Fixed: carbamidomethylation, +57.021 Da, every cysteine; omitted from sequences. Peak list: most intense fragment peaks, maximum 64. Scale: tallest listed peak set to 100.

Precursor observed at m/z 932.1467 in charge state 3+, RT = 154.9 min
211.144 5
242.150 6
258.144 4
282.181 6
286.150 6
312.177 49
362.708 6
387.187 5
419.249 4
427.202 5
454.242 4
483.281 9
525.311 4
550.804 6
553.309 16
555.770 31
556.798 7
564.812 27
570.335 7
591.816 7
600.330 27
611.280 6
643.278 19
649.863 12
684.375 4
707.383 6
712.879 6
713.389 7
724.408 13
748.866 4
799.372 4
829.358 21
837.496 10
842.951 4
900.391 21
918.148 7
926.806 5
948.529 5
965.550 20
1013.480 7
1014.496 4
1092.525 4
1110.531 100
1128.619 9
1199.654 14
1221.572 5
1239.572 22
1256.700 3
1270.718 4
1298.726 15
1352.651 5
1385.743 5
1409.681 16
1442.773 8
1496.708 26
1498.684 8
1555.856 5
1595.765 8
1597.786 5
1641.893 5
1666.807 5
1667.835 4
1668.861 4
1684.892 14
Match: (carb)-REPAVKLQYAVSGLEPLAWSEDHR (fairly high, 95%); or REPAVK(carb)LQYAVSGLEPLAWSEDHR (very low, 5%)
Error: -0.6 ppm
Matched intensity: 85%
Cleavages seen: 16 of 23
Protein match: General transcription factor 3C polypeptide 4 (GTF3C4, Q9UKN8)
Protein positions: 54-77
Fragment assignments (first sequence): 211.14 int(PL), 242.15 int(LQ), 258.14 int(AVS), 282.18 int(PLA), 312.18 y2, 362.71 b6++, 387.19 int(SGLE), 419.25 b7++, 427.20 y3, 483.28 b8++, 555.77 y9++, 564.81 b9++, 591.82 b10-NH3++, 600.33 b10++, 611.28 y10-H2O++, 643.28 y5, 649.86 b11++, 684.38 b12-H2O++, 707.38 b6-NH3, 712.88 b13-H2O++, 724.41 b6, 748.87 y13++, 829.36 y6, 837.50 b7, 842.95 b15++, 900.39 y7, 948.53 b8-NH3, 965.55 b8, 1013.48 y8, 1092.53 y9-H2O, 1110.53 y9, 1128.62 b9, 1199.65 b10, 1221.57 y10-H2O, 1239.57 y10, 1270.72 a11, 1298.73 b11, 1352.65 y11, 1385.74 b12, 1409.68 y12, 1442.77 b13, 1496.71 y13, 1555.86 b14, 1595.77 y14, 1666.81 y15, 1684.89 b15

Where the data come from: The sample under study is from Homo sapiens. Sample details: strain: LoVo. Proteins were subjected to digestion with trypsin. Precursor fragmentation: HCD.